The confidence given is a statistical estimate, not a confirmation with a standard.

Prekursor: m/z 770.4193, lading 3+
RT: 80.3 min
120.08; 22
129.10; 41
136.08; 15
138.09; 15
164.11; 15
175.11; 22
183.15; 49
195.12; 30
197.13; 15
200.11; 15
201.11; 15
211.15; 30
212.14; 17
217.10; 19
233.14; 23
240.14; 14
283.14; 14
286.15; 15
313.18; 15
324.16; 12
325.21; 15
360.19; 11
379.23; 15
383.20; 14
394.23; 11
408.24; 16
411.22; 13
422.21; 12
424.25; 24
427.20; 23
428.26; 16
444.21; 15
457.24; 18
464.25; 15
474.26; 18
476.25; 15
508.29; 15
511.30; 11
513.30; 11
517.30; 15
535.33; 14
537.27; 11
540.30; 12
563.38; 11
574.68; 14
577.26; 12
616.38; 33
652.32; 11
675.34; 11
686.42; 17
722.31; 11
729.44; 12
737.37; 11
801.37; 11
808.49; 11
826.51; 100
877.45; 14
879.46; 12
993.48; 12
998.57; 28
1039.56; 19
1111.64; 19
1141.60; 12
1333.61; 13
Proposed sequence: MNSELKPGLDLLGDPIVLTQR, probability 90%
Modifications: none
Calculated mass: 2308.2461 Da
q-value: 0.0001
Protein: Succinyl-diaminopimelate desuccinylase (dapE, Q59284)
Residues: 1-21
Matched peaks:
286.15 → y2-NH3
517.30 → y4
616.38 → y5
808.49 → y7-H2O
826.51 → y7
998.57 → y9
1111.64 → y10

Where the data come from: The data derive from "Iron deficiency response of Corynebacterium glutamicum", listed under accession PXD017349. Material from Corynebacterium glutamicum ATCC 13032 was analysed. Conditions of this sample: strain: ATCC 13032; genotype: wild type; material: cells; medium: glucose minimal medium; time: late exponential phase; treatment: regular iron; dose: 36 µM iron. Peptides were generated by digestion with trypsin. Source instrument: TripleTOF 6600.